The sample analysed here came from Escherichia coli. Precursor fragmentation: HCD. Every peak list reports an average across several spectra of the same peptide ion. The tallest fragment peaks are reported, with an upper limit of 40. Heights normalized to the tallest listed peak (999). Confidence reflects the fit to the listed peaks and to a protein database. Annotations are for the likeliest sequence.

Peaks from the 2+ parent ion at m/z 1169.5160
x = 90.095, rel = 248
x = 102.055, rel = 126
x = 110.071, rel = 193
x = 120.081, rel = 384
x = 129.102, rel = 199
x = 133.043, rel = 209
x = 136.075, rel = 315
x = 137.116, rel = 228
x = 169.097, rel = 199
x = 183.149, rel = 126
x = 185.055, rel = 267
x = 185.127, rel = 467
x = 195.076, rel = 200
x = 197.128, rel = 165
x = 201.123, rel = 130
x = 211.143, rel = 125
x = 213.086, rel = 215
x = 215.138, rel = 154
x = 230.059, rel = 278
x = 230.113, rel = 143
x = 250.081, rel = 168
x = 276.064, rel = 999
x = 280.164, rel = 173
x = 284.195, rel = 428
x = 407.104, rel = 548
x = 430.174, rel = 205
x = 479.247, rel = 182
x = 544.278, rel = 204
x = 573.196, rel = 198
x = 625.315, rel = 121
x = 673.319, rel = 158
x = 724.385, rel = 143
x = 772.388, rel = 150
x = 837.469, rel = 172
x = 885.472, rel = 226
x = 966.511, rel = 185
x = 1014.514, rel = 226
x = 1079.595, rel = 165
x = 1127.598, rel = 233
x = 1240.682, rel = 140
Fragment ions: {"276.064": "b2", "407.104": "b3", "133.043": "a1", "102.055": "imm(E)"}
Peptide call: C[+57.0215]DMVDDEELLELVEM[+57.0215]EVR[+57.0215]
Conf.: 45%